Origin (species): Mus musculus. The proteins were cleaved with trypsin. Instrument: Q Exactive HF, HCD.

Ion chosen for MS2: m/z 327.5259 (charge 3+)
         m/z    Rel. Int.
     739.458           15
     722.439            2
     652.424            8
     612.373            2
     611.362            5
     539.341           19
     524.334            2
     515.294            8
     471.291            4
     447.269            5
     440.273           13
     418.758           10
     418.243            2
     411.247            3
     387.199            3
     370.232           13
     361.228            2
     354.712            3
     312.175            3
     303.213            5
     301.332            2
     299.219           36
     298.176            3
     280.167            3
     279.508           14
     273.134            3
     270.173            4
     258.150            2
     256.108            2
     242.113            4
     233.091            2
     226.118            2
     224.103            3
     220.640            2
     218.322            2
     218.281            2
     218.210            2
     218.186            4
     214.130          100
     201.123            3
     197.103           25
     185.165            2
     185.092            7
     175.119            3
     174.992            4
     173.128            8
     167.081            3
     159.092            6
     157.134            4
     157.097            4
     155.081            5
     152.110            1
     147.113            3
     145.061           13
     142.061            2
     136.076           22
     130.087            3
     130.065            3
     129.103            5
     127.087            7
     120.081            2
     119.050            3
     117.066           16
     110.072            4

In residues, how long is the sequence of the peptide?
9 residues long.

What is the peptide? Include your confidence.
SGPSIVHRK - 99%

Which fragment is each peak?
539.341 y4, 117.066 a2, 739.458 y6, 279.508 y7^3, 370.232 y6^2, 145.061 b2, 440.273 y3, 418.758 y7^2, 652.424 y5, 303.213 y2, 447.269 y8^2, 129.103 y1-18, 242.113 b3, 110.072 imm(H), 270.173 y4^2, 147.113 y1, 298.176 internal-PSI, 224.103 b3-18, 280.167 internal-PSI-18, 130.087 y1-17, 361.228 y6-18^2, 220.640 y3^2, 152.110 y2^2